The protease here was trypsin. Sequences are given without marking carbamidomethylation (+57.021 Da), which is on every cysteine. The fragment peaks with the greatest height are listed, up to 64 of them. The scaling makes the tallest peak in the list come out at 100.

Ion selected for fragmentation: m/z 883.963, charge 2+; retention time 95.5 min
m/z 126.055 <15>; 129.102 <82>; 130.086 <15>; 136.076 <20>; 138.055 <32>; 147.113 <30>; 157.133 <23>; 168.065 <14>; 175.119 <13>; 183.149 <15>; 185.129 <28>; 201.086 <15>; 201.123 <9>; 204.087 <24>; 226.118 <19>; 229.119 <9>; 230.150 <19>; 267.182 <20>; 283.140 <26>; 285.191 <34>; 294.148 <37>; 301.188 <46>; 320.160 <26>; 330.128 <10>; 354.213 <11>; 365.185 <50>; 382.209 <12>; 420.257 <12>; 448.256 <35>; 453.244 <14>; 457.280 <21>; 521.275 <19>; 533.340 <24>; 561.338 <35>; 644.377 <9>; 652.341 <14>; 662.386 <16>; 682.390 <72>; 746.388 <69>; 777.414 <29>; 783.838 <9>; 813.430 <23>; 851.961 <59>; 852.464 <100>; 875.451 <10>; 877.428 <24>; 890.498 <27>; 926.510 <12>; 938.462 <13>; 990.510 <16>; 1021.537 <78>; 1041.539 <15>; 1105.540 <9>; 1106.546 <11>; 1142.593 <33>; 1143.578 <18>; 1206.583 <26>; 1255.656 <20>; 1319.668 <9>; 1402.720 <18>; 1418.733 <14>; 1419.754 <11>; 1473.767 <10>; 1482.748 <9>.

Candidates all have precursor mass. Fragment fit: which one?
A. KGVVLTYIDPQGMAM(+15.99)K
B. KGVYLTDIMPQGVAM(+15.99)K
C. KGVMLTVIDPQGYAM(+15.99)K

KGVYLTDIMPQGVAM(+15.99)K, candidate B. Matching b and y ions: 7 for A, 20 for B and 7 for C.

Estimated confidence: firm
Annotated peaks: y1 +K 147.11, y2 +M(+15.99) 294.15, y3 +A 365.19, y5 +GV 521.28, y7 +PQ 746.39, y8 +M 877.43, y9 +I 990.51, y10 +D 1105.54, y11 +T 1206.58, y12 +L 1319.67, y13 +Y 1482.75, b3 +KGV 285.19, b4 +Y 448.26, b5 +L 561.34, b6 +T 662.39, b7 +D 777.41, b8 +I 890.50, b9 +M 1021.54, b12^2 +PQG 652.34, b14 +VA 1473.77, y1-H2O 129.10, y1-NH3 130.09, y2-CH4SO 230.15, y3-CH4SO 301.19, y5-CH4SO 457.28, y7-CH4SO 682.39, y8-CH4SO 813.43, y9-CH4SO 926.51, y10-CH4SO 1041.54, y11-CH4SO 1142.59, y13-CH4SO 1418.73, b3-H2O 267.18, b6-H2O 644.38, parent-CH4SO^2 851.96, parent-NH3^2 875.45, internal-DI-CO 201.12, internal-PQ 226.12, internal-DI 229.12, internal-PQG 283.14, internal-GVY 320.16, internal-PQGV 382.21, internal-PQGVA 453.24, immonium Y 136.08, parent-CH4SO^2 isotope 852.46, y10 isotope 1106.55